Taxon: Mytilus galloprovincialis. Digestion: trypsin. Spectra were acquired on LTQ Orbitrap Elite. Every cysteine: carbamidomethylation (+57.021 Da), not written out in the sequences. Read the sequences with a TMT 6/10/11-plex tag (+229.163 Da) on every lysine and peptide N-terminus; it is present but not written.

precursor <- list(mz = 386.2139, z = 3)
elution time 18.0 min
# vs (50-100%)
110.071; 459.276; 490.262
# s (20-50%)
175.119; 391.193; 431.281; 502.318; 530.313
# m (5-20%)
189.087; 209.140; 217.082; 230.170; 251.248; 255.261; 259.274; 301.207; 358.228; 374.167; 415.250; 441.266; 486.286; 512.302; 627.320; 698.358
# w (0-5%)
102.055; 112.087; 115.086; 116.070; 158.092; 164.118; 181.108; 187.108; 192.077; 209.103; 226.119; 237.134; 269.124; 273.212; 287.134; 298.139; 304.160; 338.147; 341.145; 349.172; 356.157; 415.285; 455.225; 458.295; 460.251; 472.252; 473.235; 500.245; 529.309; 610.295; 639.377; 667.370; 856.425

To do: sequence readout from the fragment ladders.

The uncharged mass of the precursor at m/z 386.2139 (3+) is 1155.620 Da.

y series, read from the C-terminus, starting from water plus a proton (19.018):
y1 175.119: +156.101 = R
y2 304.160: +129.041 = E
y3 391.193: +87.033 = S
y4 490.262: +99.069 = V
y5 627.320: +137.058 = H
y6 698.358: +71.038 = A
y8 856.425: +158.067 = a gap that could be A + S, or G + T
Whole peptide (MH+) minus the last y ion: 300.20 = A with the terminal +229.16

Stepping through the b ions from the N-terminus, beginning from a proton (1.007):
b1 301.207: +300.200 = A with the terminal +229.16
b2 358.228: +57.021 = G
b3 459.276: +101.048 = T
b4 530.313: +71.037 = A
b5 667.370: +137.057 = H

We match the spectrum to AGTAHVSER, calculated mass 1155.620 Da.

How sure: 0.99
Assignments: immonium E at 102.055, immonium H at 110.071, immonium R-NH3 at 112.087, y1-NH3+ at 158.092, y1+ at 175.119, int. AH-CO at 181.108, int. VS at 187.108, int. SE-CO at 189.087, int. AH at 209.103, int. HV-CO at 209.140, int. SE at 217.082, tag ion at 230.170, int. HV at 237.134, a1+ at 273.212, y2-NH3+ at 287.134, b1+ at 301.207, y2+ at 304.160, b2+ at 358.228, y3-NH3+ at 374.167, y3+ at 391.193, a3+ at 431.281, b3-H2O+ at 441.266, b3+ at 459.276, y4-H2O+ at 472.252, y4-NH3+ at 473.235, y4+ at 490.262, a4+ at 502.318, b4-H2O+ at 512.302, b4+ at 530.313, y5-NH3+ at 610.295, y5+ at 627.320, a5+ at 639.377, b5+ at 667.370, y6+ at 698.358, y8+ at 856.425